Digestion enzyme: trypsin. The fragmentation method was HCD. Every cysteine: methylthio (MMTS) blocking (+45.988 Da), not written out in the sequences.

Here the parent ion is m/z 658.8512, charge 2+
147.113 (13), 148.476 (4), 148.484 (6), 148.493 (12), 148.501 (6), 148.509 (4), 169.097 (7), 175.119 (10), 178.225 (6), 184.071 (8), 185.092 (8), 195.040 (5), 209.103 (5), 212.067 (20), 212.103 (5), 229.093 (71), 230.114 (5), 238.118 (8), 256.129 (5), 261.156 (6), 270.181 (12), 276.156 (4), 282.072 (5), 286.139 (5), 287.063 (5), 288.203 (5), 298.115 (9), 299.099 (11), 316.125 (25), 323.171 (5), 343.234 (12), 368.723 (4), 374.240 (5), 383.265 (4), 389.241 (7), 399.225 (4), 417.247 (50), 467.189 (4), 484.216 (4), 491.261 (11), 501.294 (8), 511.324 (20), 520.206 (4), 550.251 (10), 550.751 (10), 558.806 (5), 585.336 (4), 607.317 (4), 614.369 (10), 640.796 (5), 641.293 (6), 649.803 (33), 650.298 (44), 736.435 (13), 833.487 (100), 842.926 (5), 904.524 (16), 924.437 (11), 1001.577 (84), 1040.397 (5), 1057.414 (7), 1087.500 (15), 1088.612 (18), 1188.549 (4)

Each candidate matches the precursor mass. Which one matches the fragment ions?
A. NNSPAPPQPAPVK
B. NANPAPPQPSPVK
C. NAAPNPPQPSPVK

Candidate A. Number of matched b and y ions: 14 for A, 2 for B and 2 for C.

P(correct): 0.99
Explained peaks: y1 at 147.113, int PA at 169.097, int SP at 185.092, b2-17 at 212.067, b2 at 229.093, int SPA-18 at 238.118, int SPA at 256.129, b3-18 at 298.115, b3-17 at 299.099, b3 at 316.125, int PPQ at 323.171, y3 at 343.234, y7^2+ at 368.723, y8^2+ at 417.247, b5-17 at 467.189, b5 at 484.216, int PAPPQ at 491.261, y10^2+ at 501.294, y5 at 511.324, y7 at 736.435, y8 at 833.487, y9 at 904.524, y10 at 1001.577, y11 at 1088.612